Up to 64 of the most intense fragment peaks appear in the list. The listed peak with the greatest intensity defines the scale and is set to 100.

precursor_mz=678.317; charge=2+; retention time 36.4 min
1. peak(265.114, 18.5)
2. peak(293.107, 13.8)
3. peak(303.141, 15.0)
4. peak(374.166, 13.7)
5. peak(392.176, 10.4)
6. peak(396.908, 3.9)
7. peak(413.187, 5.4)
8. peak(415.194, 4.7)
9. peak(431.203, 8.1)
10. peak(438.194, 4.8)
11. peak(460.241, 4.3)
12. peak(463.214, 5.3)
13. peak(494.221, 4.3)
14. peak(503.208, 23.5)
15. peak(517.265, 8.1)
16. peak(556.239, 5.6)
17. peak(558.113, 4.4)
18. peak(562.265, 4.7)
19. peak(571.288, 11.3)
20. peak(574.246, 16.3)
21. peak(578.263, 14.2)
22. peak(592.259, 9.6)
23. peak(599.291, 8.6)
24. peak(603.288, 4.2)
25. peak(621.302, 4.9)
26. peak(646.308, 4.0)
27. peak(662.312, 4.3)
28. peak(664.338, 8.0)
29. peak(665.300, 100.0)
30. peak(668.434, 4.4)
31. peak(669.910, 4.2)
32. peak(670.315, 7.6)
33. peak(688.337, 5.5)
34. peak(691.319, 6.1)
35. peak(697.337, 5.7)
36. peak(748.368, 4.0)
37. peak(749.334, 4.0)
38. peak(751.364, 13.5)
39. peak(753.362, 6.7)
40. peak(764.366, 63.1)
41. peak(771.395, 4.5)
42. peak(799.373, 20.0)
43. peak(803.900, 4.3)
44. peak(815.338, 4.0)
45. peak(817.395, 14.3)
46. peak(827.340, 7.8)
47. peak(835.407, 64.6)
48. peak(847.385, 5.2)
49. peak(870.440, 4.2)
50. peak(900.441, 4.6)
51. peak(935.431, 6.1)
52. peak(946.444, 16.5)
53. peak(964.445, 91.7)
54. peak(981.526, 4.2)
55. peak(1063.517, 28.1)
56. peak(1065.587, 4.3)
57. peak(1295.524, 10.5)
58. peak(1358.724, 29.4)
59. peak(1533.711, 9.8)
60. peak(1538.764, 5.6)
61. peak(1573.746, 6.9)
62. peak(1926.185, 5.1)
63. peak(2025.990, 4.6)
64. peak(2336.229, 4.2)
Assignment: EYVEAVSFQHF
Probability correct: 99%
PTMs: none | Molecular formula: C64H86N14O19 | Calculated mass: 1354.6194 Da | Matched intensity: 65% | Bonds covered: 8 of 10 | From protein: Translin-associated protein X (TSNAX, Q99598) | Species: Homo sapiens | Precursor neutral mass: 1354.619 Da | Residues whose order the peaks leave open: E1-Y2, H10-F11
Explained peaks: 665.300 [y5], 964.445 [y8], 835.407 [y7], 764.366 [y6], 1063.517 [y9], 503.208 [b4-H2O], 265.114 [a2], 946.444 [y8-H2O], 574.246 [b5-H2O], 303.141 [y2], 817.395 [y7-H2O], 578.263 [y4], 293.107 [b2], 374.166 [b3-H2O], 392.176 [b3], 592.259 [b5], 431.203 [y3], 691.319 [b6], 413.187 [y3-H2O], 463.214 [int YVEA]

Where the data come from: Organism: Homo sapiens. Peptides analyzed as is, no protease digest. Acquired on Bruker Daltonics timsTOF series.